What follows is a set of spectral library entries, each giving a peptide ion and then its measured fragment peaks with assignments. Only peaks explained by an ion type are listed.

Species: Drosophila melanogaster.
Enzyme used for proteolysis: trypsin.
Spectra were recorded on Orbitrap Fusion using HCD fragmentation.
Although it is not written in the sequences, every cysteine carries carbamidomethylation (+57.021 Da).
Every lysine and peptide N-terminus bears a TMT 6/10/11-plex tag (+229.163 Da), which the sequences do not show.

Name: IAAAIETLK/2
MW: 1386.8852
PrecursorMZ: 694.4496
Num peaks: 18
230.17 999 whole tag
315.26 280 a1
343.25 456 b1
376.28 512 y1
414.29 364 b2
485.33 297 b3
489.36 189 y2
556.36 482 b4
590.41 248 y3
641.45 67 a5
669.45 129 b5
719.45 207 y4
798.49 200 b6
832.53 153 y5
899.54 144 b7
903.57 169 y6
974.61 137 y7
1045.64 296 y8
Certainty: secure, 99%

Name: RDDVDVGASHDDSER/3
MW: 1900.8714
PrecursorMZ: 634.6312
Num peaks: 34
110.07 416 imm(H)
175.12 279 y1
225.10 83 internal-SH
230.17 45 whole tag
251.15 105 b2(2+)
253.09 48 internal-HD
308.67 737 b3(2+)
358.20 44 b4(2+)
379.66 305 y6(2+)
391.19 319 y3
406.71 47 b5-H2O(2+)
415.71 999 b5(2+)
423.17 80 y7(2+)
465.25 58 b6(2+)
487.20 56 y9(2+)
493.76 259 b7(2+)
506.22 250 y4
529.28 133 b8(2+)
572.79 49 b9(2+)
599.30 145 b3-NH3
616.32 113 b3
621.25 348 y5
758.31 150 y6
813.39 182 b5-NH3
830.42 315 b5
845.34 188 y7
916.37 72 y8
973.40 250 y9
986.51 88 b7
1072.46 156 y10
1116.58 71 a9
1126.57 51 b9-H2O
1144.58 48 b9
1286.56 56 y12
Certainty: secure, 99%

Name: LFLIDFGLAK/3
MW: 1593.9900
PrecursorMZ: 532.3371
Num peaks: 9
120.08 828 imm(F)
230.17 246 whole tag
343.25 279 b1
376.28 380 y1
447.31 999 y2
490.32 510 b2
603.41 462 b3
617.42 218 y4
831.52 449 b5
Certainty: secure, 99%

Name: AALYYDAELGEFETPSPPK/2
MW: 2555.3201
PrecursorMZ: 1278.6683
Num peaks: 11
230.17 671 whole tag
372.24 455 b2
376.28 497 y1
442.16 189 internal-YYD
473.33 347 y2
485.33 675 b3
570.38 999 y3
648.39 286 b4
754.46 305 y5
926.48 304 b6
1126.56 276 b8
Certainty: secure, 99%

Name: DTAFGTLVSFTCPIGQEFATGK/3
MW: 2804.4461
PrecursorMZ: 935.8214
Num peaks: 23
120.08 649 imm(F)
133.04 241 imm(C(cam))
230.17 375 whole tag
371.17 125 internal-CPI
376.28 264 y1
433.30 562 y2
517.28 211 b3
534.34 629 y3
605.38 486 y4
664.35 255 b4
721.37 228 b5
752.45 373 y5
794.43 130 a6
804.41 496 b6-H2O
822.42 999 b6
881.49 306 y6
917.49 166 b7-H2O
1034.57 532 b8
1066.57 427 y8
1103.59 320 b9-H2O
1121.60 225 b9
1250.66 113 b10-H2O
1276.71 404 y10
Certainty: secure, 99%